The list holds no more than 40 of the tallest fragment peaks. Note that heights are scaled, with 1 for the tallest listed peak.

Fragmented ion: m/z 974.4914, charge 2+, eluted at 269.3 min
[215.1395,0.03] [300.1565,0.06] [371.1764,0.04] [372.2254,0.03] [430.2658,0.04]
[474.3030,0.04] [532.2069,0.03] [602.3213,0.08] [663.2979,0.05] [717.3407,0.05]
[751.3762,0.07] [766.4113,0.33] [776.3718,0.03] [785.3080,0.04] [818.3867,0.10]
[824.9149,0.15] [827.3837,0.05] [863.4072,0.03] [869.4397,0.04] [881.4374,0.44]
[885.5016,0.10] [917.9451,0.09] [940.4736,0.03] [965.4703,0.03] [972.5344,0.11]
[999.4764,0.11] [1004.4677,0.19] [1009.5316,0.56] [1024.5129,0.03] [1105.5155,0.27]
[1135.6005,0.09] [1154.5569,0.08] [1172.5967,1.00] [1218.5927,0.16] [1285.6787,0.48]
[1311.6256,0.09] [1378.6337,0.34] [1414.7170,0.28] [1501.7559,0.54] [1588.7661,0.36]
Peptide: IADFSELYKDYESLVR
Estimated probability: 0.99
Molecular formula: C89H134N20O29
Monoisotopic mass: 1946.9626 Da
Matched intensity: 61%
Bond coverage: 10 of 15
Neutral mass: 1946.968 Da
What each peak is: [(300.1565, "b3"), (474.3030, "y4"), (663.2979, "b6"), (751.3762, "y12++"), (766.4113, "y6"), (824.9149, "y13++"), (881.4374, "y7"), (917.9451, "y15++"), (1009.5316, "y8"), (1172.5967, "y9"), (1285.6787, "y10"), (1414.7170, "y11"), (1501.7559, "y12")]

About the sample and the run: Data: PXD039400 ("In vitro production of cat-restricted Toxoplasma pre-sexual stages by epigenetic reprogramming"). Species listed for the study: Homo sapiens and Toxoplasma gondii RH. Sample conditions: strain: RH AP2XII-1 mAID / AP2XI-2 mAID; material: infected human foreskin fibroblast cells; genotype: AP2XII-1 and AP2XI-2 conditional double knockdown (auxin-inducible degron); treatment: indole-3-acetic acid (AP2 depletion); time: 48 h; medium: DMEM with 10% fetal bovine serum. Proteins were digested with trypsin. Measurements were performed with Q Exactive HF as the instrument.